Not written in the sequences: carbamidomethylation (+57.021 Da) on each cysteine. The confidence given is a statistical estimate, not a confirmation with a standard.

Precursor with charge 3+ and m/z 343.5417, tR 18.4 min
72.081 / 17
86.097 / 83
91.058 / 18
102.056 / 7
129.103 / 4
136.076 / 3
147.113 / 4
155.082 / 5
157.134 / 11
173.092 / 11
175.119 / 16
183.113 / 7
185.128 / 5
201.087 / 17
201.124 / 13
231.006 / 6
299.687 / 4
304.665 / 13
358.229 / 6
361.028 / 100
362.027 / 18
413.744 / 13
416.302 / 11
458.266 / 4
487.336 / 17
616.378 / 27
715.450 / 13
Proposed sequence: LAEVEALKR
Confidence: 99%
Other candidates: n/a
PTMs: none; Precursor mass error: +0.7 ppm; Intensity explained: 58%; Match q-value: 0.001; Protein: Prolyl hydroxylase EGLN2 (EGLN2, Q96KS0); Protein positions: 207-215; Taxon: Homo sapiens; Precursor neutral mass: 1027.603 Da; Residues whose order the peaks leave open: L7-K8
Interpreted peaks: 72.081 -> Imm-V | 86.097 -> Imm-L/I | 102.056 -> Imm-E | 157.134 -> a(2) | 173.092 -> AE-CO internal | 175.119 -> y(1) | 185.128 -> b(2) | 201.087 -> AE internal | 299.687 -> y(5)-H2O(2+) | 358.229 -> y(6)(2+) | 413.744 -> y(7)-H2O(2+) | 416.302 -> y(3) | 458.266 -> y(8)(2+) | 487.336 -> y(4) | 616.378 -> y(5) | 715.450 -> y(6)

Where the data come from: Sample: Homo sapiens. GST pull-down from cell lysates; proteins reduced, alkylated and trypsin-digested overnight; peptides desalted and analysed by nanoLC-MS/MS on Easy nLC 1000 coupled to Q Exactive HF. Conditions of this sample: material: cell lysate GST pull-down; extract: GST affinity purification, tryptic peptides. The enzyme used for digestion was trypsin. Fragmented using HCD.